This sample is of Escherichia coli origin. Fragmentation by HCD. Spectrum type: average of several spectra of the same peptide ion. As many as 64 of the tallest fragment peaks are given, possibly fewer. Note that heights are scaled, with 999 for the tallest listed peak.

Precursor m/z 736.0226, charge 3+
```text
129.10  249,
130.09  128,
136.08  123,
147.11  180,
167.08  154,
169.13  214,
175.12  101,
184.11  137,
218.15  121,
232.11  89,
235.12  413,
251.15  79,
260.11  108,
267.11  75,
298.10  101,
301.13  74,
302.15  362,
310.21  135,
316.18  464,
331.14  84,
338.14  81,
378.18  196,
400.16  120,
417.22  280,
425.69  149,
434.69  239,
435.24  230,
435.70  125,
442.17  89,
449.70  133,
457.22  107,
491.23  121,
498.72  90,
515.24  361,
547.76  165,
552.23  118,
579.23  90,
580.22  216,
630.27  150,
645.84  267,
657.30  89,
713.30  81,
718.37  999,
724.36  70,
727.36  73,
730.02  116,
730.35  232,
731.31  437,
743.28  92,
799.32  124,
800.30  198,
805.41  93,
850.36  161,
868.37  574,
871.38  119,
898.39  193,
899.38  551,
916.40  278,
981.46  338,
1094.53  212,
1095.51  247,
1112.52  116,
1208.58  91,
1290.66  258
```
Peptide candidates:
- QMAEHYGVPVILHTDHC[Carbamidomethyl]AK, probability 99%
Formula: C96H148N28O28S2
Monoisotopic mass: 2205.0459 Da
Protein match: Fructose-bisphosphate aldolase class 2 (fbaA, P0AB71)
Residues: 96-114
Residues the ladder does not order: Q1-M2, E4-H5, Y6-V8, P9-V10
Peaks accounted for: 129.10 [y1-H2O+]; 130.09 [y1-NH3+]; 136.08 [imm(Y)]; 147.11 [y1+]; 218.15 [y2+]; 232.11 [a2+]; 251.15 [internal LH]; 260.11 [b2+]; 267.11 [internal EH]; 298.10 [internal HC[Carbamidomethyl]]; 301.13 [internal HY]; 310.21 [internal PVI]; 331.14 [b3+]; 338.14 [internal AEH]; 378.18 [y3+]; 400.16 [b7-H2O++]; 425.69 [y7-H2O++]; 434.69 [y7++]; 442.17 [b4-H2O+]; 449.70 [b8-H2O++]; 457.22 [internal HYGV]; 491.23 [y8++]; 515.24 [y4+]; 579.23 [b5-H2O+]; 580.22 [b5-NH3+]; 630.27 [y5+]; 645.84 [y11++]; 713.30 [y6-H2O+]; 730.02 [precursor-H2O+++]; 730.35 [precursor-NH3+++]; 731.31 [y6+]; 743.28 [b6-NH3+]; 799.32 [b7-H2O+]; 800.30 [b7-NH3+]; 805.41 [y14++]; 850.36 [y7-H2O+]; 868.37 [y7+]; 898.39 [b8-H2O+]; 899.38 [b8-NH3+]; 916.40 [b8+]; 981.46 [y8+]; 1094.53 [y9+]; 1112.52 [b10+]; 1208.58 [b11-NH3+]; 1290.66 [y11+]